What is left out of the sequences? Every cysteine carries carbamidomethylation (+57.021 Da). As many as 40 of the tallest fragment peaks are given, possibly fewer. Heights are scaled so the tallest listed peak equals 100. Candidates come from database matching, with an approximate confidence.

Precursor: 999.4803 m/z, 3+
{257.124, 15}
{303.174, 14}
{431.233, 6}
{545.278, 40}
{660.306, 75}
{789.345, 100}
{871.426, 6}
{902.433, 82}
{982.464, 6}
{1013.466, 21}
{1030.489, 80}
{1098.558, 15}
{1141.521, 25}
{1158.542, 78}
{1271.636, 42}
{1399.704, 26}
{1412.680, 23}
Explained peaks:
  257.124 int QQ
  303.174 y2
  431.233 y3
  545.278 y4
  660.306 y5
  789.345 y6
  871.426 b8
  902.433 y7
  982.464 b9-NH3
  1013.466 y8-NH3
  1030.489 y8
  1098.558 b10
  1141.521 y9-NH3
  1158.542 y9
  1271.636 y10
  1399.704 y11
Call: SISQQAQQQVADGQQQLQQLEDNQQR
Chance of being right: 90%
Mods: none
Elemental formula: C120H198N42O48
Precursor mass error: -5.1 ppm
Protein: Nuclease SbcCD subunit C (sbcC, Q88LB1)

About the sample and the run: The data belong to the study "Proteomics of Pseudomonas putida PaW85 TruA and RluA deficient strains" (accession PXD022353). Sample: Pseudomonas putida KT2440. Enzymatic digestion was performed using trypsin. Which instrument? LTQ Orbitrap XL.